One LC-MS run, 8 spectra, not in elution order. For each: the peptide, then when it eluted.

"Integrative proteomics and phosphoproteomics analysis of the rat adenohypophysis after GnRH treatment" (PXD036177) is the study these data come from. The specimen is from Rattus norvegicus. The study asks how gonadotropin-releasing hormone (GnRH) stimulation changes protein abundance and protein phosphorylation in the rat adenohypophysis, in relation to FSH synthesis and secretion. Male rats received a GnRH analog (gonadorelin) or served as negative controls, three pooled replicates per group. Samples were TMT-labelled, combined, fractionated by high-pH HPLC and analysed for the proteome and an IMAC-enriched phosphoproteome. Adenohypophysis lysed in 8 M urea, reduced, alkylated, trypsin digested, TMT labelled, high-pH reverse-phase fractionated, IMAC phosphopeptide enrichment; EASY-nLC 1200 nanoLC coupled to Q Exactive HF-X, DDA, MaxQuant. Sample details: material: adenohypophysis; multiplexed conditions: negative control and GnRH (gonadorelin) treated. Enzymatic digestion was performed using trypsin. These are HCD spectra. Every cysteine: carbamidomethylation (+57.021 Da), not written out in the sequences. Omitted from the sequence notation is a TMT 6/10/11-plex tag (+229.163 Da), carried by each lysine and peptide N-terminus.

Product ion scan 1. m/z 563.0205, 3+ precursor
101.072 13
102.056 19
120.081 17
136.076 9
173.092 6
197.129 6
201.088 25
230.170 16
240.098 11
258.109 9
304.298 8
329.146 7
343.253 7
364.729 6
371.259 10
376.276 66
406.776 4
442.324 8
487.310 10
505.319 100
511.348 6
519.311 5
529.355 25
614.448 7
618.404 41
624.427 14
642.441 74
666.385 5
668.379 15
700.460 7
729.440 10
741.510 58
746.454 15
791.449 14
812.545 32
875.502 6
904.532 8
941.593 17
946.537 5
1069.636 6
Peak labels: y1 = 376.276; y2 = 505.319; y3 = 618.404; y4 = 746.454; y5 = 875.502; y6 = 946.537; b1 = 343.253; b2 = 442.324; b3 = 529.355; b4 = 642.441; b5 = 741.510; b6 = 812.545; b7 = 941.593; b8 = 1069.636; y2-H2O = 487.310; y4-NH3 = 729.440; y4-H2O²⁺ = 364.729; b3-H2O = 511.348; b4-H2O = 624.427; a4 = 614.448; int(AE-CO) = 173.092; int(AE) = 201.088; int(EQ-H2O) = 240.098; int(EQ) = 258.109; int(AEQ) = 329.146; imm(Q) = 101.072; imm(E) = 102.056; cleaved tag = 230.170
Best hit: LVSIVAEQLEK
Confidence in the match: 99%
Runners-up: n/a
Retention time: 49.8 min

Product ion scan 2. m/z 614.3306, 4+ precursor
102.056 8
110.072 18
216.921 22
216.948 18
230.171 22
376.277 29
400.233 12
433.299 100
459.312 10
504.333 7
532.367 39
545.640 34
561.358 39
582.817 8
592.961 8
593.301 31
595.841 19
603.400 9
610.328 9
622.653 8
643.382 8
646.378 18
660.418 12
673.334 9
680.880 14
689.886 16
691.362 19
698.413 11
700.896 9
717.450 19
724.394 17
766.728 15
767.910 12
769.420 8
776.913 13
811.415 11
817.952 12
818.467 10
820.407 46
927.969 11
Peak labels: y1 = 376.277; y2 = 504.333; y3 = 561.358; y4 = 698.413; y5²⁺ = 400.233; y7²⁺ = 643.382; y8²⁺ = 700.896; y9²⁺ = 769.420; y10²⁺ = 817.952; y10³⁺ = 545.640; b4 = 691.362; b5 = 820.407; imm(E) = 102.056; imm(H) = 110.072; cleaved tag = 230.171
Best hit: FNAEEPHDKETHGQK
Confidence in the match: 99%
Runners-up: n/a
Retention time: 17.4 min

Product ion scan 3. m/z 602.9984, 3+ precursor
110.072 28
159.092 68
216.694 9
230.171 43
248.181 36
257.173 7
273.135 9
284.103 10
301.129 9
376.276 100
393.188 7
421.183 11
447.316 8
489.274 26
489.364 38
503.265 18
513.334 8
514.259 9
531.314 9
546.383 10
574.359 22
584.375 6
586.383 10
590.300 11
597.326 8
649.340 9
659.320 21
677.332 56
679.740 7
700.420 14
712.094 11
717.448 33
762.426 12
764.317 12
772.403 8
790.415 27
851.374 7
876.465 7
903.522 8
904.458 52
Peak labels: y1 = 376.276; y2 = 489.364; y4 = 717.448; y5 = 903.522; b3 = 503.265; b4 = 590.300; b5 = 677.332; b6 = 790.415; b7 = 904.458; y3-NH3 = 586.383; y4-NH3 = 700.420; b5-H2O = 659.320; b6-H2O = 772.403; a5 = 649.340; a6 = 762.426; a7 = 876.465; precursor-NH3³⁺ = 597.326; int(NW-CO) = 273.135; int(NW) = 301.129; imm(W) = 159.092; cleaved tag = 230.171
Best hit: ASDSSINWNNLK
Confidence in the match: 99%
Runners-up: n/a
Retention time: 40.9 min

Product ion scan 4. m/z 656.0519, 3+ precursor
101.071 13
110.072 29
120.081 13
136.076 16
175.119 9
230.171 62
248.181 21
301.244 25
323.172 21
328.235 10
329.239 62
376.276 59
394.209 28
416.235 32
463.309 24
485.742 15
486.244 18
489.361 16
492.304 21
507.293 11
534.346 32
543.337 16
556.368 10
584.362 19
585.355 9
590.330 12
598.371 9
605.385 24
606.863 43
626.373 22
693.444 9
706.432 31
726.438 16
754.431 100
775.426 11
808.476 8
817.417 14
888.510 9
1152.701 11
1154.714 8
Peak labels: y1 = 376.276; y2 = 463.309; y3 = 534.346; y4 = 605.385; y5 = 706.432; y10²⁺ = 606.863; b2 = 416.235; b4 = 626.373; b5 = 754.431; a5 = 726.438; int(QPP) = 323.172; int(PPQA) = 394.209; int(PPQAL) = 507.293; imm(Q) = 101.071; cleaved tag = 230.171
Best hit: ADPLQPPQALTAASK
Confidence in the match: 99%
Runners-up: n/a
Retention time: 42.7 min

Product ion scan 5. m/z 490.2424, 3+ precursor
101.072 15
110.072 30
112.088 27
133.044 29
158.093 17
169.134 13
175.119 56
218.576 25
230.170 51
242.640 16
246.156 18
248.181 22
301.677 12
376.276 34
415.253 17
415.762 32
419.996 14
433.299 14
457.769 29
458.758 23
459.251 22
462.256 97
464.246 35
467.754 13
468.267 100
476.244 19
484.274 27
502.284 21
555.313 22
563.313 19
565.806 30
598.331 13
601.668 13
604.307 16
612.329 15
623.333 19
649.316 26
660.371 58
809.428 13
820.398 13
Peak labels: y1 = 175.119; y4 = 464.246; y5 = 563.313; y6 = 660.371; y7 = 820.398; b2 = 415.253; b3 = 502.284; b4 = 649.316; y1-NH3 = 158.093; b3-H2O = 484.274; imm(R-NH3) = 112.088; imm(C(cam)) = 133.044; cleaved tag = 230.170
Best hit: NASM(+15.99)CPVSTTR
Confidence in the match: 99%
Runners-up: n/a
Retention time: 12.0 min

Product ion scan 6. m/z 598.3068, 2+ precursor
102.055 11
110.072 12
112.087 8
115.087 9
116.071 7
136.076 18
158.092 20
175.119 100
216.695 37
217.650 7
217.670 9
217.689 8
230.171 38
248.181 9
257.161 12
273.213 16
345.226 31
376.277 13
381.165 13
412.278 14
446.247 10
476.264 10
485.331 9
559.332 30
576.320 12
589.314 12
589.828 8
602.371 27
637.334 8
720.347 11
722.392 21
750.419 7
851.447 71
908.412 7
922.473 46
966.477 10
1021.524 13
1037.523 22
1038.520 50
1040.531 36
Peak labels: y1 = 175.119; y3 = 345.226; y4 = 476.264; b4 = 720.347; b6 = 908.412; y1-NH3 = 158.092; imm(E) = 102.055; imm(R-NH3) = 112.087; cleaved tag = 230.171
Best hit: TEMEMGLR
Confidence in the match: 98%
Runners-up: n/a
Retention time: 28.4 min

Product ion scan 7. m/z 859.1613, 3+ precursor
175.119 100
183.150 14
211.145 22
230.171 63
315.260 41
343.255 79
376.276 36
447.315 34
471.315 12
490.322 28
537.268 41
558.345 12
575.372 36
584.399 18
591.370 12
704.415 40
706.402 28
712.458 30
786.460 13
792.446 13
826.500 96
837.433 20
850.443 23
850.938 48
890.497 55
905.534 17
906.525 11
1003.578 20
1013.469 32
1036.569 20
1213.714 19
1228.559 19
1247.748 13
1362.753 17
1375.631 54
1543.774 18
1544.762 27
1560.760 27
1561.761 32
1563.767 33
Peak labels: y1 = 376.276; y2 = 447.315; y3 = 575.372; y4 = 704.415; y5 = 890.497; y6 = 1003.578; y8 = 1213.714; b2 = 471.315; b3 = 584.399; b4 = 712.458; b5 = 826.500; b11 = 1362.753; y3-NH3 = 558.345; b6-H2O = 905.534; b6-NH3 = 906.525; int(PPAGVD) = 537.268; cleaved tag = 230.171
Best hit: QLLQNPPAGVDPIIWEQAK
Confidence in the match: 99%
Runners-up: n/a
Probable second peptide in the scan: IFTNSLMFGTSDR (2+, m/z 859.44): y1 = 175.119; b2 = 490.322; b3 = 591.370; b5 = 792.446; y9 = 1013.469; b7 = 1036.569; y11 = 1228.559; y12 = 1375.631; b12 = 1543.774
Retention time: 49.0 min

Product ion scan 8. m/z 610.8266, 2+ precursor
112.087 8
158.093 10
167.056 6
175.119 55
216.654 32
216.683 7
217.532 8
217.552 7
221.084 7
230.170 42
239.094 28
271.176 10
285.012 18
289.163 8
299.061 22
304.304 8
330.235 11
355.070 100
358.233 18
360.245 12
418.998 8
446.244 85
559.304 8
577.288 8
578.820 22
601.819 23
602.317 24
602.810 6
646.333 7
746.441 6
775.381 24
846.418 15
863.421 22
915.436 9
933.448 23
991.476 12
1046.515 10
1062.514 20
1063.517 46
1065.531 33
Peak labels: y1 = 175.119; y8 = 863.421; b1 = 358.233; b3 = 559.304; b4 = 646.333; b5 = 775.381; b6 = 846.418; b7 = 933.448; y1-NH3 = 158.093; y2-NH3 = 271.176; b7-H2O = 915.436; a1 = 330.235; precursor-H2O²⁺ = 601.819; precursor-NH3²⁺ = 602.317; imm(R-NH3) = 112.087; cleaved tag = 230.170
Best hit: QSNSEASLR
Confidence in the match: 99%
Runners-up: n/a
Retention time: 10.8 min